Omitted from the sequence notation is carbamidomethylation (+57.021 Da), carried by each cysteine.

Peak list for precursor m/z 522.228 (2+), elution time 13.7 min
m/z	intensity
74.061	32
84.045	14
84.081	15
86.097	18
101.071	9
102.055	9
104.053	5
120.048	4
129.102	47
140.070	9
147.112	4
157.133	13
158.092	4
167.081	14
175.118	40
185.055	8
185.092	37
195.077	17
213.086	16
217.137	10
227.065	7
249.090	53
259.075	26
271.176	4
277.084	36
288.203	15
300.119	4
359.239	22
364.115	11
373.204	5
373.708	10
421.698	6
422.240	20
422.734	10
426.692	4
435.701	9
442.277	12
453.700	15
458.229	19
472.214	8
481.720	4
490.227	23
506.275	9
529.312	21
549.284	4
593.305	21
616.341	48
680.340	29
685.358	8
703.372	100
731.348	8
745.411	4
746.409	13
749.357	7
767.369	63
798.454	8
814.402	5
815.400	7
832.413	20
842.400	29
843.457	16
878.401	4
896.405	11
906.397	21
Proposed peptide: M[+15.9949]ESSSM[+15.9949]ALR (prob. 99%)
From protein: Guanylate cyclase (MEDL_20073, A0A8S3RGD5); Protein positions: 1565-1573; Observed mass: 1042.441 Da
Ion assignments: 703.372: y7-CH4SO, 767.369: y7, 249.090: a2, 616.341: y6-CH4SO, 175.118: y1, 277.084: b2, 680.340: y6, 259.075: b2-H2O, 490.227: prec-CH4SO^2, 359.239: y3, 593.305: y5, 832.413: y8-CH4SO, 86.097: imm. L/I, 213.086: b2-CH4SO, 288.203: y2, 84.045: imm. E-H2O, 442.277: y4-CH4SO, 364.115: b3, 896.405: y8, 102.055: imm. E, 506.275: y4, 749.357: y7-H2O, 104.053: imm. M, 158.092: y1-NH3, 120.048: a1, 271.176: y2-NH3, 300.119: b3-CH4SO, 878.401: y8-H2O

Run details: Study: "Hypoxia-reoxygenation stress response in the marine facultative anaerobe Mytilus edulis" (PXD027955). Sample organism: Mytilus edulis. Sample conditions: material: digestive gland mitochondria; extract: phosphoprotein enrichment; treatment: normoxic control. The proteins had been digested by trypsin. Acquisition instrument: Q Exactive.